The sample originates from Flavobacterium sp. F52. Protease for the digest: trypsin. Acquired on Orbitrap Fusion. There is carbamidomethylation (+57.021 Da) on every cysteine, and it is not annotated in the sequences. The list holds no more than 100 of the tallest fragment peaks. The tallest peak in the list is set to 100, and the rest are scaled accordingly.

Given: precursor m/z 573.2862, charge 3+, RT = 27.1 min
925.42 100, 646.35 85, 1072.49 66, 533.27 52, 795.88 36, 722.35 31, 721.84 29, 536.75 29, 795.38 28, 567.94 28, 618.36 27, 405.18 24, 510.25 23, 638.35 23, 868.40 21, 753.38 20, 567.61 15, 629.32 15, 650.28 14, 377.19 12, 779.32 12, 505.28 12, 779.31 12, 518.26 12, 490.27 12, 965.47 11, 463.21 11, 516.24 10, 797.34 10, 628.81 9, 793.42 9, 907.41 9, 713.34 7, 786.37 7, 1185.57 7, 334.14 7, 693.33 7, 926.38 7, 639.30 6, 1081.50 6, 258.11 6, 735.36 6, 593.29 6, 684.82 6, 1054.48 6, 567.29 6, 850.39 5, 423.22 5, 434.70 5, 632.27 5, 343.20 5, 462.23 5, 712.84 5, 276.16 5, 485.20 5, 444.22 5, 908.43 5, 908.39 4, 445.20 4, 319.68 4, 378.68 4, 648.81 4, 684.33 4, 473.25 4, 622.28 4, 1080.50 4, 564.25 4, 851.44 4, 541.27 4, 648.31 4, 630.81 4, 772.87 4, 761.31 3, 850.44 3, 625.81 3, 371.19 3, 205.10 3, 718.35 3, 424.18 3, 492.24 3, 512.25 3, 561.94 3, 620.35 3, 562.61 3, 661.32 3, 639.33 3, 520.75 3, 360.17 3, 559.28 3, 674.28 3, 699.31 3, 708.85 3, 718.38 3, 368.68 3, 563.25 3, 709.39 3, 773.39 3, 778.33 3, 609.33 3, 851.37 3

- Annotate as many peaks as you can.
  y3 423.22
y4 510.25
y5 638.35
y5^2+ 319.68
y6 753.38
y6^2+ 377.19
y7 868.40
y7^2+ 434.70
y8 925.42
y8^2+ 463.21
y9 1072.49
y9^2+ 536.75
y10 1185.57
y10^2+ 593.29
y11^2+ 628.81
y12^2+ 693.33
y14^2+ 795.38
b4 462.23
b5 533.27
b6 646.35
b7 793.42
b8 850.44
b9 965.47
b10 1080.50
b12^2+ 648.31
b13^2+ 721.84
b14^2+ 786.37
y4-18 492.24
y6-18 735.36
y6-17^2+ 368.68
y7-18 850.39
y7-17 851.37
y8-18 907.41
y8-17 908.39
y9-18 1054.48
y12-18^2+ 684.33
y12-17^2+ 684.82
b4-18 444.22
b4-17 445.20
b5-17 516.24
b6-17 629.32
b12-18^2+ 639.30
b13-18^2+ 712.84
b13-17^2+ 713.34
a5 505.28
a6 618.36
prec-17^3+ 567.61
GEA internal 258.11
FGE internal 334.14
GEAI internal 371.19
FGEA internal 405.18
prec-17^3+ 13C 567.94
b12^2+ 13C 648.81
b13^2+ 13C 722.35
y14^2+ 13C 795.88
b8 13C 851.44

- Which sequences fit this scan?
  KFGEAIFGDDKSFEK (near certain)